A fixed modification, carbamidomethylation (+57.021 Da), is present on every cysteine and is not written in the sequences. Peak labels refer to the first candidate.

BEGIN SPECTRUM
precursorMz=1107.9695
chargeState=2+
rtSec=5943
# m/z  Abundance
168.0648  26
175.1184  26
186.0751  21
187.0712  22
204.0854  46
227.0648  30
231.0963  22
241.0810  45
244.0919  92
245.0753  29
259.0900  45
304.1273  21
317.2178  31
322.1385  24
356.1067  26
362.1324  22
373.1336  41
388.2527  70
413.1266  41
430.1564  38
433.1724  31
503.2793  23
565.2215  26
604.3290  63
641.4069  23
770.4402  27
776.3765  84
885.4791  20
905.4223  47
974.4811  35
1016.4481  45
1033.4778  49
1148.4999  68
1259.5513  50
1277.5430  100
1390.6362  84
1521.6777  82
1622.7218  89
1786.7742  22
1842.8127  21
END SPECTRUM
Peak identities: int(EG) = 187.07, b2-NH3 = 227.06, b2 = 244.09, int(Q(deam)D) = 245.08, int(GYT-H2O) = 304.13, y3 = 317.22, int(GYT) = 322.14, b3-NH3 = 356.11, b3 = 373.13, y4 = 388.25, b4-NH3 = 413.13, b4 = 430.16, y5 = 503.28, y6 = 604.33, y8 = 776.38, y9 = 905.42, y10-NH3 = 1016.45, y10 = 1033.48, y11 = 1148.50, y12-H2O = 1259.55, y12 = 1277.54, y13 = 1390.64, y14 = 1521.68, y15 = 1622.72, y17 = 1842.81
Candidate: DQEGYTMLQ(deam)DQEGDTDAGLK
Confidence: 0.99
Competing matches: none close
PTMs: deamidation on Q9
Calculated monoisotopic mass: 2213.9270 Da
Intensity explained: 74%
Bond coverage: 15 of 19
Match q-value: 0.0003
Measured neutral mass: 2213.924 Da

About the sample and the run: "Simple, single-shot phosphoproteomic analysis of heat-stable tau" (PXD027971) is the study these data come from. Species listed for the study: Macaca mulatta and Rattus norvegicus. Proteins were digested with trypsin. MS/MS acquired on Q Exactive.